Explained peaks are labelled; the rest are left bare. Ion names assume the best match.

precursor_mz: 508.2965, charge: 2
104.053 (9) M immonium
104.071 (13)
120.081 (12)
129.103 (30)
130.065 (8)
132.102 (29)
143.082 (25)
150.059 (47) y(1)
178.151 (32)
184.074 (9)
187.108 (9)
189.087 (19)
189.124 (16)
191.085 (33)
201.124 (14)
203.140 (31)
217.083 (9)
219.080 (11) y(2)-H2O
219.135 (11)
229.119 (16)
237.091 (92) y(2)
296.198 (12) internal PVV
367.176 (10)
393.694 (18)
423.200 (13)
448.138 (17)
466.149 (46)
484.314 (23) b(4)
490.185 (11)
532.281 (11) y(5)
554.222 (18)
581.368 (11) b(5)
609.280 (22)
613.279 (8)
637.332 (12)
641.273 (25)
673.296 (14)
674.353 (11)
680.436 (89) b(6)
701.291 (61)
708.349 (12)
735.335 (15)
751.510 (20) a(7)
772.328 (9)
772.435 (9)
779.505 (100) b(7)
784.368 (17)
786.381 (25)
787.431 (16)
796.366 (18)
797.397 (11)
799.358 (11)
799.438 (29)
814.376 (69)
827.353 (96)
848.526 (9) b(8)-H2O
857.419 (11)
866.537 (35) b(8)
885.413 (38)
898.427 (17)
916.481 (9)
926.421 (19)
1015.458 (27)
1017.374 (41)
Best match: KLLEPVVSM
Match probability: 99%
Modified residues: none; Formula: C46H82N10O13S; Theoretical neutral mass: 1014.5784 Da; Precursor error: +0.1 ppm; Intensity explained: 30%; Source protein: Vacuolar protein sorting-associated protein 4B (VPS4B, O75351); Precursor neutral mass: 1014.578 Da

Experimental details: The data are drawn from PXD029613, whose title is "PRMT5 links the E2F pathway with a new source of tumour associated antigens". Species sampled: Homo sapiens. The sample: strain: HCT116; material: colon cancer cells. The samples were not digested with a protease. Which instrument? Orbitrap Fusion Lumos.